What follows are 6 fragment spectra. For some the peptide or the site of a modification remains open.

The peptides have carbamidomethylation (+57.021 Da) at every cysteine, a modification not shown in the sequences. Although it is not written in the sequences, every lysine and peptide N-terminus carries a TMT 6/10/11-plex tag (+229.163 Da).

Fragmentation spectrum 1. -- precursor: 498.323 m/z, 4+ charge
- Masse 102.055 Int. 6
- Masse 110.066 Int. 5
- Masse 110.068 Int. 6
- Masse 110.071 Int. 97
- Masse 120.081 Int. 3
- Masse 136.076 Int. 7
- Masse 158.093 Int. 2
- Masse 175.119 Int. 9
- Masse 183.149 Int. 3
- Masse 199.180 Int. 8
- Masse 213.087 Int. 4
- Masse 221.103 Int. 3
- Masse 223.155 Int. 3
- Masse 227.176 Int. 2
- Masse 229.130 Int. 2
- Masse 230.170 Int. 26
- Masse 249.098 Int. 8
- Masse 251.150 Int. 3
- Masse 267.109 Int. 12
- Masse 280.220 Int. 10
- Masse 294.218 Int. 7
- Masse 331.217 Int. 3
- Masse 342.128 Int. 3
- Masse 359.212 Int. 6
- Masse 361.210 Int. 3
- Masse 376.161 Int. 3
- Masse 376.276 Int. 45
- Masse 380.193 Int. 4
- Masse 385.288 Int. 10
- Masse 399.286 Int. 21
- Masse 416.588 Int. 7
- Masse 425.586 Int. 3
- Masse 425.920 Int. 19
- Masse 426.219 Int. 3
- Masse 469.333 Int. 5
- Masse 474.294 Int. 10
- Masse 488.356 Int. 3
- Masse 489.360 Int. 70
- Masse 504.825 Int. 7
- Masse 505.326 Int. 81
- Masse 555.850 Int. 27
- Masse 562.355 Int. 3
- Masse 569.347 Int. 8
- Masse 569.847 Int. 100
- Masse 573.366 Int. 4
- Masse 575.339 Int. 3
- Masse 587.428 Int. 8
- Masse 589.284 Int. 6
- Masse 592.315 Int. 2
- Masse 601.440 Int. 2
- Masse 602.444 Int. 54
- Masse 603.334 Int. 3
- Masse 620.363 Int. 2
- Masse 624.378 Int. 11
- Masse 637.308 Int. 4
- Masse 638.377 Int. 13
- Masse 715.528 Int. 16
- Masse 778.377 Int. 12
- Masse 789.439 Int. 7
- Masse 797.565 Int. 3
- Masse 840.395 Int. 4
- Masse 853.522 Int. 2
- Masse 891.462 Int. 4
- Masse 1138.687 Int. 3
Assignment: KPIPDEHLILK
Estimated probability: 99%
Next best: -
Measured neutral mass: 1989.263 Da
Residues whose order the peaks leave open: P2-I3, P4-D5
Peak identities: b6²⁺ 569.847, immonium H 110.071, b5²⁺ 505.326, y2 489.360, y3 602.444, y1 376.276, whole tag 230.170, b3²⁺ 399.286, b7³⁺ 425.920, y4 715.528, b7²⁺ 638.377, EH internal 267.109, b1 587.428, LI-CO internal 199.180, EH-H2O internal 249.098, b1²⁺ 294.218, immonium E 102.055, EHL internal 380.193, PD internal 213.087, b3 797.565, HL internal 251.150, b6 1138.687, HL-CO internal 223.155, PDE internal 342.128, LI internal 227.176

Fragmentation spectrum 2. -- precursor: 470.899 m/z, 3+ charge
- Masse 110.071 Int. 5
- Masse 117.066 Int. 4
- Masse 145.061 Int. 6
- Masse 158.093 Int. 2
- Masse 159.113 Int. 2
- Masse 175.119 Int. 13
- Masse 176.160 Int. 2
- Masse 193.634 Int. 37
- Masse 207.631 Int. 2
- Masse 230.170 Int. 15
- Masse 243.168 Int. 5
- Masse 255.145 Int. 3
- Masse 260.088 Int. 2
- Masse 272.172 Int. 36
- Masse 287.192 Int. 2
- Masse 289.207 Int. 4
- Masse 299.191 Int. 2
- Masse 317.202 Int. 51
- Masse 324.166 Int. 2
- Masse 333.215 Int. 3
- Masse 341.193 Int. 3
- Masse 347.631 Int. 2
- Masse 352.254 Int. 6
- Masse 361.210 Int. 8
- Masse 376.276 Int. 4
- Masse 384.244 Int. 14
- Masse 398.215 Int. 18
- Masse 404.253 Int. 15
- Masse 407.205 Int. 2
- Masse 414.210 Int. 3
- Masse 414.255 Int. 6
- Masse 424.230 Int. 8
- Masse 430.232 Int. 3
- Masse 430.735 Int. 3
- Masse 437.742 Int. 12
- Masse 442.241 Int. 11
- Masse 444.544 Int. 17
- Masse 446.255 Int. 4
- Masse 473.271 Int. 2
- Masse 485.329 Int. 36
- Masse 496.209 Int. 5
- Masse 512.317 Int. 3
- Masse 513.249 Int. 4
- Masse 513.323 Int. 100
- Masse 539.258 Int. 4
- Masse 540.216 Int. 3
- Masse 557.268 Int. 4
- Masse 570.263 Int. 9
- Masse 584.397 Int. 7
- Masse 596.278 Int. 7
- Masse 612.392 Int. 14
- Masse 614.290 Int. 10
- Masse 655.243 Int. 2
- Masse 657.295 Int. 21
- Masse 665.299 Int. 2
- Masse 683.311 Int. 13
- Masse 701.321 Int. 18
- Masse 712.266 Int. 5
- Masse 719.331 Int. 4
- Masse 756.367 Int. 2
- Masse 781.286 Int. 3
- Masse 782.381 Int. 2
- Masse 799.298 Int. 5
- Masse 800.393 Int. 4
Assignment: SPVVSGDTS(+79.97)PR
Estimated probability: 95%
Next best: -
Measured neutral mass: 1409.675 Da
Residues whose order the peaks leave open: T8-S9
Peak identities: b3 513.323, b1 317.202, y2 272.172, a3 485.329, y7-H3PO4 701.321, whole tag 230.170, b4 612.392, y1 175.119, y4-H3PO4 442.241, y6-H3PO4 614.290, a4 584.397, b2 414.255, SG internal 145.061, y7 799.298, y6 712.266, y5-H3PO4 557.268, SG-CO internal 117.066, y8-H3PO4 800.393, a1 289.207, y2-NH3 255.145, y3-H3PO4 341.193, y4 540.216, y7-H2O 781.286, y6-H2O²⁺ 347.631, SGD internal 260.088, y1-NH3 158.093, y5 655.243

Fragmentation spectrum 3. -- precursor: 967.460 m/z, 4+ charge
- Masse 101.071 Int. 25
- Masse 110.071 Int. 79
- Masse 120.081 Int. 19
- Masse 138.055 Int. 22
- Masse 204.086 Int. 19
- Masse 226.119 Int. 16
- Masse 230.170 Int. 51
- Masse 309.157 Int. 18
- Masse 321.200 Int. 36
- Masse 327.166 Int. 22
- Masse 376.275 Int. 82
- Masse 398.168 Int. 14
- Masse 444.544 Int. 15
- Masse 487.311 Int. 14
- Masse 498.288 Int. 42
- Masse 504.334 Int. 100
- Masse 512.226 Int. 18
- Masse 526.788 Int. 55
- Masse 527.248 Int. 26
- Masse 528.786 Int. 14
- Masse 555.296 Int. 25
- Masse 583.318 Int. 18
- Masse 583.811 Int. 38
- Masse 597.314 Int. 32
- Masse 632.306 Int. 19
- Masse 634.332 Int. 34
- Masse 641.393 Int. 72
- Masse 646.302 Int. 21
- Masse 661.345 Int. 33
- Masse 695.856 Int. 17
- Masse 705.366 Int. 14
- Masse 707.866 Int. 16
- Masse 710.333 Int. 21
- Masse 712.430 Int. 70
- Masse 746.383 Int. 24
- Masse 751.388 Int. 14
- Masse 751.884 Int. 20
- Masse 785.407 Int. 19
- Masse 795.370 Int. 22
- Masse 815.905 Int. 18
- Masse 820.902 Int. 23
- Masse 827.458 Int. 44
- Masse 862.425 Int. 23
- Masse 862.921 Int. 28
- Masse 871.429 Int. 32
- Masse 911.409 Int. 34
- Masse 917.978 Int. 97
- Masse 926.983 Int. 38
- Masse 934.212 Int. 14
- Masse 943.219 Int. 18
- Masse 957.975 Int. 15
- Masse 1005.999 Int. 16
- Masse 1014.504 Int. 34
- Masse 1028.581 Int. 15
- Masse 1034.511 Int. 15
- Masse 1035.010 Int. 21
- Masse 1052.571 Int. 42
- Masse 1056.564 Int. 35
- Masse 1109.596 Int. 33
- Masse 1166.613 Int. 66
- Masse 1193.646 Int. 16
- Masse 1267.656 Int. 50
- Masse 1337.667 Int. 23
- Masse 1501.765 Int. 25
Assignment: RT(+79.97)NSDSALHQSTMTPTQAESFTGGPQDAHQK
Estimated probability: 50%
Next best: RTNSDS(+79.97)ALHQSTMTPTQAESFTGGPQDAHQK 30%; RTNS(+79.97)DSALHQSTMTPTQAESFTGGPQDAHQK 20%
The site of the modification is ambiguous.
Measured neutral mass: 3865.811 Da
Peak identities (top candidate): y2 504.334, y1 376.275, immonium H 110.071, y3 641.393, y4 712.430, y9 1166.613, y7²⁺ 526.788, whole tag 230.170, y10 1267.656, y5 827.458, y7 1052.571, y9²⁺ 583.811, y3²⁺ 321.200, b8-H3PO4 1056.564, y10²⁺ 634.332, y17²⁺ 1014.504, b14-H2O²⁺ 911.409, b10-H3PO4²⁺ 661.345, y8 1109.596, b14-H3PO4²⁺ 871.429, b9-H3PO4²⁺ 597.314, PTQAE internal 527.248, immonium Q 101.071, y12 1501.765, y8²⁺ 555.296, b13-H3PO4²⁺ 820.902, b12-H2O²⁺ 795.370, PTQ internal 327.166, b10²⁺ 710.333, b9²⁺ 646.302, b17-H3PO4²⁺+i 1035.010, y12²⁺+i 751.884, b5-H3PO4 785.407, immonium F 120.081, b7-H2O²⁺ 512.226, PTQ-H2O internal 309.157, y13²⁺ 815.905, y17-NH3²⁺ 1005.999, y11²⁺ 707.866, PQ internal 226.119, b17-H3PO4²⁺ 1034.511, y12²⁺ 751.388, b8-H3PO4²⁺ 528.786, GPQD internal 398.168, y2-NH3 487.311

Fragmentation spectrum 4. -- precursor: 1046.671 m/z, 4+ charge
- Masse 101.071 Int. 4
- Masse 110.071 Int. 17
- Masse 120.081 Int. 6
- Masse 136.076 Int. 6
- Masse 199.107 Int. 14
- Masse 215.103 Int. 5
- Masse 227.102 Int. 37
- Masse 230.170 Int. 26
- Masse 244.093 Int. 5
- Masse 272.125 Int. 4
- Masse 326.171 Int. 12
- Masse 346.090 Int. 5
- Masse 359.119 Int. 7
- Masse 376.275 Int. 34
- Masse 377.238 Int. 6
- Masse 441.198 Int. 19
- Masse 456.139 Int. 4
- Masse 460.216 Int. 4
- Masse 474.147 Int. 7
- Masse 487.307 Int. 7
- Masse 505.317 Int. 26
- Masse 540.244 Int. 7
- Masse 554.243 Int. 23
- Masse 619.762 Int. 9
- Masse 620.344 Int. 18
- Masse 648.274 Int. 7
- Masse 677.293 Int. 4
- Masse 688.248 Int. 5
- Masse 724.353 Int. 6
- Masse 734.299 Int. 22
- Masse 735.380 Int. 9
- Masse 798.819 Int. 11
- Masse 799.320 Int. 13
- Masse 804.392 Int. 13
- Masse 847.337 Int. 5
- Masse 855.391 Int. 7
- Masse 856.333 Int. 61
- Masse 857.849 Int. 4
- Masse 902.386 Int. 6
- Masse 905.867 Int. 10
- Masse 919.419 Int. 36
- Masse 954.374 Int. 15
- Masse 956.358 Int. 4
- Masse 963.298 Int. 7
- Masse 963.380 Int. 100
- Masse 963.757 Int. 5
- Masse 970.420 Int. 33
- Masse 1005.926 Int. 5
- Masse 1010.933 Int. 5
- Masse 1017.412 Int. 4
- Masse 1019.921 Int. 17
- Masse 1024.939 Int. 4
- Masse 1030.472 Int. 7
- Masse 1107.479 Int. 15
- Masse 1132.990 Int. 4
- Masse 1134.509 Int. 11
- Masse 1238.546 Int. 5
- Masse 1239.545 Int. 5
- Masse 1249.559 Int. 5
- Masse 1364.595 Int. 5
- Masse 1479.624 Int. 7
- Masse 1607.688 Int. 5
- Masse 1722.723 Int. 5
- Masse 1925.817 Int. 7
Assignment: FSEMMDHMGGDEDVDLPEVDGADDDSQDS(+79.97)DDEK
Estimated probability: 99%
Next best: -
Measured neutral mass: 4182.655 Da
Residues whose order the peaks leave open: S2-M4, G10-D11, P17-D30
Peak identities: b15²⁺ 963.380, b13²⁺ 856.333, PE internal 227.102, y6-H3PO4 919.419, y1 376.275, b6 970.420, y2 505.317, whole tag 230.170, b7²⁺ 554.243, b11²⁺ 734.299, PEVD internal 441.198, y3 620.344, b16²⁺ 1019.921, immonium H 110.071, b15-H2O²⁺ 954.374, b7 1107.479, PE-CO internal 199.107, b12²⁺+i 799.320, y5-H3PO4 804.392, DLP internal 326.171, y8-H3PO4 1134.509, b12²⁺ 798.819, b14²⁺ 905.867, b8²⁺ 619.762, b9²⁺ 648.274, GGDE internal 359.119, b5 855.391, y2-H2O 487.307, b4 724.353, b1 377.238, immonium F 120.081, QD internal 244.093, DV internal 215.103, DDD internal 346.090, y6-H3PO4²⁺ 460.216, VDG internal 272.125, immonium Q 101.071

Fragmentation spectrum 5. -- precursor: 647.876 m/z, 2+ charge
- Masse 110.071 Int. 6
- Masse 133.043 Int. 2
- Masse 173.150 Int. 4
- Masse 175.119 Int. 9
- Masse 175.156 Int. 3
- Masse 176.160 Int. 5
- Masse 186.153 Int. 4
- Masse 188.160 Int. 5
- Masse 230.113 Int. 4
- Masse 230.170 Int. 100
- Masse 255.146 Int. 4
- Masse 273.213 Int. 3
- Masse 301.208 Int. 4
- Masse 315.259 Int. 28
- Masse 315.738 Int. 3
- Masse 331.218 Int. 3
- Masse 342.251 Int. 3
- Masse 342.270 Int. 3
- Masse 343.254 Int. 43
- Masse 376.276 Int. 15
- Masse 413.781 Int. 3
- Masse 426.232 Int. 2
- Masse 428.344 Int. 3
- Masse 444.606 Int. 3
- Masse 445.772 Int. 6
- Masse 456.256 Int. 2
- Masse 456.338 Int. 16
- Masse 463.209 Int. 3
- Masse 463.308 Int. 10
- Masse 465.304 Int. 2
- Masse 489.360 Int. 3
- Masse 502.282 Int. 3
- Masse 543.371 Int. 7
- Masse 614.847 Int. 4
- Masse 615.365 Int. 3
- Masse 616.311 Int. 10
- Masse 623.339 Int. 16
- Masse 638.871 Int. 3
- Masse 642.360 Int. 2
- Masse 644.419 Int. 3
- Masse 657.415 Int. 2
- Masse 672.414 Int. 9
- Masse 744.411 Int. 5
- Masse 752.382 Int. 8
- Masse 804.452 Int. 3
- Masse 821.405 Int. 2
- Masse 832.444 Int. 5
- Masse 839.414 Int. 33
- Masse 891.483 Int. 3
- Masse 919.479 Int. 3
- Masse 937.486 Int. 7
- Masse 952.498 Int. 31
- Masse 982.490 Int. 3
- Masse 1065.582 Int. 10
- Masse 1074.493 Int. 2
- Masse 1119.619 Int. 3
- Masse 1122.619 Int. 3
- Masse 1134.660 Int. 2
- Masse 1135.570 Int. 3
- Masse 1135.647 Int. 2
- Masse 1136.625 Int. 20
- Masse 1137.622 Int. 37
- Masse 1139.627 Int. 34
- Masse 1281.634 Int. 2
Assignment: IISECSK
Estimated probability: 98%
Next best: -
Measured neutral mass: 1293.737 Da
Residues whose order the peaks leave open: none
Peak identities: whole tag 230.170, b1 343.254, y5 839.414, y6 952.498, a1 315.259, b2 456.338, y3 623.339, y1 376.276, y2 463.308, b4 672.414, y4 752.382, b3 543.371, b5 832.444, p-H2O²⁺ 638.871, a2 428.344, b6 919.479, a4 644.419, a6 891.483, a5 804.452, immonium C(cam) 133.043, y5-H2O 821.405

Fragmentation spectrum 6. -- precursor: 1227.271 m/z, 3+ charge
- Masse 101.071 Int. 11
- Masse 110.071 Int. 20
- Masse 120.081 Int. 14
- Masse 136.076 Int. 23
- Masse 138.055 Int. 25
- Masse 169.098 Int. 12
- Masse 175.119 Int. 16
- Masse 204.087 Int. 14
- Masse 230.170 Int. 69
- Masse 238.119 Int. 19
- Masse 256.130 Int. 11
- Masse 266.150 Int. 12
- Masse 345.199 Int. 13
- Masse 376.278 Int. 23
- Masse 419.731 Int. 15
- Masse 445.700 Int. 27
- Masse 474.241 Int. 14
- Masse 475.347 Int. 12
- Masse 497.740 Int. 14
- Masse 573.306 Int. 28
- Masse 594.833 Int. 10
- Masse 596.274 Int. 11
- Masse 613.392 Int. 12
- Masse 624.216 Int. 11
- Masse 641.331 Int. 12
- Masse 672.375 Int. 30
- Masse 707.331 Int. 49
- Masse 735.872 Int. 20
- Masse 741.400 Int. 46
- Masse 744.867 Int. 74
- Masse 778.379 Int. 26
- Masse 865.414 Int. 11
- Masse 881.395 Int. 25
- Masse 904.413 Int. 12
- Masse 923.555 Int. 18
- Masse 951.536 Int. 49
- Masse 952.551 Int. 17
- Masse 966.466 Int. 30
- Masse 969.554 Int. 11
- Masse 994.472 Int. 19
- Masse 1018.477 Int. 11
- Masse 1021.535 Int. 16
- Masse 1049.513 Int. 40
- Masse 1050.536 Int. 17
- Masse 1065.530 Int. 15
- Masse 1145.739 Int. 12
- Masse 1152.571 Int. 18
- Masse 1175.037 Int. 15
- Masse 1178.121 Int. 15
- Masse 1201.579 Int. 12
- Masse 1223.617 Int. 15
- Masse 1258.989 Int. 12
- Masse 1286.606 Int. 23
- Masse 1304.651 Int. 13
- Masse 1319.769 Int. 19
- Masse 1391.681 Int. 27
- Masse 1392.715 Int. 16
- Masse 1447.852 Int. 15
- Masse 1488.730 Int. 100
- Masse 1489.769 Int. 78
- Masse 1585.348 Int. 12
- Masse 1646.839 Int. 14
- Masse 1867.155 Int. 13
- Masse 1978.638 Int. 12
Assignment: DEVVS(+79.97)PLPSALQGSSGSLSAPPAASVTSAPSSSSSR
Estimated probability: 90%
Next best: -
Measured neutral mass: 3678.791 Da
Residues whose order the peaks leave open: S5-L7, P8-A10, L11-A20, P22-A24, P30-S35
Peak identities: y16 1488.730, y16²⁺ 744.867, whole tag 230.170, y7 707.331, b7-H3PO4 951.536, b5-H3PO4 741.400, b7 1049.513, y10 966.466, b4 672.375, b3 573.306, y15 1391.681, y8 778.379, b10-H2O 1286.606, y16-H2O²⁺ 735.872, PSA-H2O internal 238.119, y12 1152.571, y1 175.119, y11 1065.530, b2 474.241, b10 1304.651, b1 345.199, AP internal 169.098, APP internal 266.150, PSA internal 256.130, immonium Q 101.071, y9 865.414

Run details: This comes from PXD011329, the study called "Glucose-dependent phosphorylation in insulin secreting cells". The material is from Rattus norvegicus. The study asks how glucose stimulation changes protein phosphorylation and kinase activity over time in insulin-secreting rat beta-cells. INS-1E cells were exposed to high glucose (16.7 mM) or kept at low glucose (2.5 mM) for 5, 30 and 60 min. Samples were TMT10plex-multiplexed, so each run holds several conditions, and both phospho-enriched and non-enriched fractions were analysed. Enzymatic digestion was performed using trypsin. Measured on LTQ Orbitrap Elite.